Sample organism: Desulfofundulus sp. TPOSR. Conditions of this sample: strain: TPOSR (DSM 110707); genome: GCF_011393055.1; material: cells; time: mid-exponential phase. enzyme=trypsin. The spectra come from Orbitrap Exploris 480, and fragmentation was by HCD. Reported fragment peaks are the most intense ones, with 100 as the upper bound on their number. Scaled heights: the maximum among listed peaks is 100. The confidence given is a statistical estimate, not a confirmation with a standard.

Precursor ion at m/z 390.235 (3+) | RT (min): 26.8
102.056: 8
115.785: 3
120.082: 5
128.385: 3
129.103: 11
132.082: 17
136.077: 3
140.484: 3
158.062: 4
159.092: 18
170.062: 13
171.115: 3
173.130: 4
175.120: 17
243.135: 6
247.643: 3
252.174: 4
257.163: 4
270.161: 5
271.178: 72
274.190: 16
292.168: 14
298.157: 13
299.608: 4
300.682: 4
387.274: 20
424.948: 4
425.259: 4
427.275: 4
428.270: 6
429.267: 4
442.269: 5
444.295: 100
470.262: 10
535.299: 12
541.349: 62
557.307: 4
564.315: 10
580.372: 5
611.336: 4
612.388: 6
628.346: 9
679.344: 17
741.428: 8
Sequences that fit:
  WKIEAPGLVR [0.99]
Theoretical neutral mass: 1167.6764 Da | Intensity explained: 69% | Backbone bonds with an ion: 7 of 9 | Measured neutral mass: 1167.683 Da
Fragment matches: 175.120 = y1; 274.190 = y2; 387.274 = y3; 444.295 = y4; 541.349 = y5; 271.178 = y5(2+); 612.388 = y6; 741.428 = y7; 428.270 = b3; 557.307 = b4; 628.346 = b5; 257.163 = y2-NH3; 427.275 = y4-NH3; 298.157 = b2-NH3; 171.115 = internal GL; 243.135 = internal IE; 442.269 = internal KIEA; 102.056 = imm. E; 159.092 = imm. W